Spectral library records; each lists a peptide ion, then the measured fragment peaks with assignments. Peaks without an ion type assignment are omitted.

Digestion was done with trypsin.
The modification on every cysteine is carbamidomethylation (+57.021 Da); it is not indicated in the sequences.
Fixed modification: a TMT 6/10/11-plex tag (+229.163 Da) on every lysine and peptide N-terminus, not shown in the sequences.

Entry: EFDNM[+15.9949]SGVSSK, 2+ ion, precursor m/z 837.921
• 805.92/100 p-CH4SO++
• 621.31/20 b3+
• 828.91/13 p-H2O++
• 550.34/12 y3+
• 359.21/11 b1+
• 706.43/4 y5+
• 230.17/4 cleaved tag
• 882.39/3 b5+
• 735.35/3 b4+
• 478.28/3 a2+
• 631.39/3 y4-H2O+
• 1126.50/3 b8+ isotope
• 1125.50/3 b8+
• 1316.63/2 y10+
• 331.21/2 a1+
• 463.31/2 y2+
• 793.45/2 y6+
• 990.55/1 y8-CH4SO+
Confidence in the match: 0.99

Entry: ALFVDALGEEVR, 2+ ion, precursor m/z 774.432
• 175.12/100 y1+
• 561.36/35 b3+
• 158.09/27 y1-NH3+
• 888.44/24 y8+
• 414.29/22 b2+
• 1247.67/20 y11+
• 765.93/20 p-NH3++
• 1016.59/20 b8+
• 960.57/16 b7+ isotope
• 959.58/14 b7+
• 589.29/12 y5+
• 846.48/11 b6+
• 257.16/10 y2-NH3+
• 403.22/10 y3+
• 702.38/8 y6+
• 112.09/8 Imm-R-NH3
• 988.52/7 y9+ isotope
• 157.11/7 y1-H2O+
• 301.21/7 b1+
• 632.43/6 a4+
• 120.08/6 Imm-F
• 987.52/6 y9+
• 1134.57/6 y10+
• 660.43/4 b4+
• 1145.63/4 b9+
Confidence in the match: 0.99

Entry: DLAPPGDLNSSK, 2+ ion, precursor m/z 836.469
• 529.31/100 b3+
• 1143.62/52 y9+
• 572.31/45 y9++
• 230.17/33 cleaved tag
• 458.28/32 b2+
• 777.46/21 y5+
• 895.47/18 b7+
• 827.96/17 p-NH3++
• 1046.56/15 y8+
• 827.46/15 p-H2O++
• 626.37/13 b4+
• 501.32/12 a3+
• 345.20/12 b1+
• 664.38/11 y4+
• 430.28/9 a2+
• 1214.65/8 y10+
• 550.34/8 y3+
• 376.28/5 y1+
• 1327.75/4 y11+
• 594.28/4 int(PPGDLN)
• 1209.63/3 b10+
• 463.30/3 y2+
• 252.13/3 int(PPG)
• 892.50/2 y6+
• 523.78/2 y8++
• 155.08/2 int(PG)
• 607.83/2 y10++
• 932.49/2 y7-NH3+
Confidence in the match: 0.99

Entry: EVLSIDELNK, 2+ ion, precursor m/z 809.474
• 230.17/100 cleaved tag
• 732.44/17 y4+
• 571.36/15 b3+
• 800.97/15 p-NH3++
• 800.46/11 p-H2O++
• 886.50/10 b6+
• 658.40/10 b4+
• 847.47/10 y5+
• 458.28/9 b2+
• 1047.59/7 y7+
• 771.48/6 b5+
• 490.31/6 y2+
• 603.40/6 y3+
• 376.27/6 y1+
• 753.46/5 b5-H2O+
• 359.21/5 b1+
• 1015.55/5 b7+
• 1160.68/4 y8+
• 1259.74/3 y9+
• 960.55/2 y6+
• 987.56/2 a7+
Confidence in the match: 0.99

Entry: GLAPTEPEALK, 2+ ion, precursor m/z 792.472
• 786.49/100 y5+
• 471.31/72 b3+
• 798.45/71 b6+
• 376.27/62 y1+
• 1113.63/54 y8+
• 230.17/37 cleaved tag
• 560.39/29 y3+
• 783.97/26 p-NH3++
• 489.36/25 y2+
• 443.31/16 a3+
• 287.20/15 b1+
• 1184.68/13 y9+
• 102.06/13 Imm-E
• 400.27/12 b2+
• 1095.57/12 b9+
• 669.40/11 b5+
• 383.22/10 int(LAPT)
• 227.10/8 int(EP)
• 641.41/8 a5+
• 915.54/7 y6+
• 372.28/7 a2+
• 1006.53/7 b8-H2O+
• 1096.60/6 y8-NH3+
Confidence in the match: 0.99

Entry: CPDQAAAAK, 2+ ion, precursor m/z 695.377
• 1000.56/100 y8+
• 230.17/89 cleaved tag
• 602.28/52 b3+
• 376.28/35 y1+
• 362.20/31 a1+
• 660.42/30 y5+
• 589.39/23 y4+
• 730.33/20 b4+
• 518.35/15 y3+
• 773.37/13 a5+
• 447.31/12 y2+
• 390.20/10 b1+
• 801.37/9 b5+
• 788.48/8 y6+
• 983.54/8 y8-NH3+
• 686.86/8 p-NH3++
• 483.22/6 int(PDQAA)
• 872.40/6 b6+
Confidence in the match: 0.99